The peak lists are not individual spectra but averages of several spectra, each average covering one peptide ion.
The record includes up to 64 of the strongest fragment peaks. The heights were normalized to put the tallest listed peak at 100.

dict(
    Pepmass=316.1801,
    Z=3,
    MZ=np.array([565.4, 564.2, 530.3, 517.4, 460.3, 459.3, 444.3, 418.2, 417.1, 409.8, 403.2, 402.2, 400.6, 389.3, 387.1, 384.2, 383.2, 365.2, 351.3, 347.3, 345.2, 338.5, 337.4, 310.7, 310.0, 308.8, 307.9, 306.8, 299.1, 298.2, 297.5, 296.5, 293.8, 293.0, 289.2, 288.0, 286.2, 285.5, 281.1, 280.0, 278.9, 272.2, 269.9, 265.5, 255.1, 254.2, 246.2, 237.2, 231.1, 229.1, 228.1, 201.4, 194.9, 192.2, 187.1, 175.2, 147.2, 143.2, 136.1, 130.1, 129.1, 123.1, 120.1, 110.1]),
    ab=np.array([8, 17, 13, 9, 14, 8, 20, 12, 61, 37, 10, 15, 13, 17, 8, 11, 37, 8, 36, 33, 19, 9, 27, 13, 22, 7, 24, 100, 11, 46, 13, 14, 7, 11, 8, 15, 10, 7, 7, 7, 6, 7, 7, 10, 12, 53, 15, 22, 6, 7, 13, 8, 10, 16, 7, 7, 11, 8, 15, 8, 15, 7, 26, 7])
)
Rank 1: RPYFHVK
Certainty: 98%
Modified residues: none; Calculated monoisotopic mass: 945.5185 Da; Bonds covered: 5 of 6; Source protein: Pre-mRNA-processing factor 39 (prp39, O74970); Position in protein: 269-275; Organism: Schizosaccharomyces pombe
What each peak is:
| m/z | ion |
|---|---|
| 110.1 | imm. H |
| 120.1 | imm. F |
| 129.1 | a_1 or y_1-H2O |
| 136.1 | imm. Y |
| 147.2 | y_1 |
| 228.1 | y_2-H2O |
| 246.2 | y_2 |
| 254.2 | b_2 |
| 347.3 | y_5++ |
| 351.3 | b_5++ |
| 365.2 | y_3-H2O |
| 383.2 | y_3 |
| 384.2 | y_3 iso1 |
| 400.6 | b_6++ |
| 417.1 | b_3 |
| 418.2 | b_3 iso1 |
| 530.3 | y_4 |
| 564.2 | b_4 |

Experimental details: Sample from Schizosaccharomyces pombe. Note that fragmentation was by CID. The fragment scans are low resolution (about ±0.5 m/z).